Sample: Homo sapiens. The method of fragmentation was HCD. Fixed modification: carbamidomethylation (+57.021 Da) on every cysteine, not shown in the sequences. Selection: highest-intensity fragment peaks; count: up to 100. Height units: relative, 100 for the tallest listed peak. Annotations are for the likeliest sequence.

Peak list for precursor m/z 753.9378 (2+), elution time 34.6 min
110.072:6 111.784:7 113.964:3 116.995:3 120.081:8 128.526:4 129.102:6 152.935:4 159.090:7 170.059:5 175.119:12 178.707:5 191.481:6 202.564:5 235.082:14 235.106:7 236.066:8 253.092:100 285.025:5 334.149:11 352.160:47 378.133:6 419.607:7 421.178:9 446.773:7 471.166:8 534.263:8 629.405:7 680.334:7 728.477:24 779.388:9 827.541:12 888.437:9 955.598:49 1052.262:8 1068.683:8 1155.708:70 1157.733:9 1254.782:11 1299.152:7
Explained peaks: 110.072 imm H, 175.119 y1, 235.082 b2-H2O, 253.092 b2, 334.149 b3-H2O, 352.160 b3, 421.178 b4-H2O, 534.263 b5-H2O, 629.405 y5, 680.334 b6, 728.477 y6, 827.541 y7, 955.598 y8, 1068.683 y9, 1155.708 y10, 1254.782 y11
Top candidate: DHVSIQVVVVQKR (confidence 0.99)
Modifications: none | Molecular formula: C66H115N21O19 | Bonds covered: 8 of 12 | From protein: Alpha-parvin (PARVA, Q9NVD7) | Taxon: Homo sapiens | Precursor neutral mass: 1505.861 Da | Order not shown by the fragments: D1-H2, V9-K12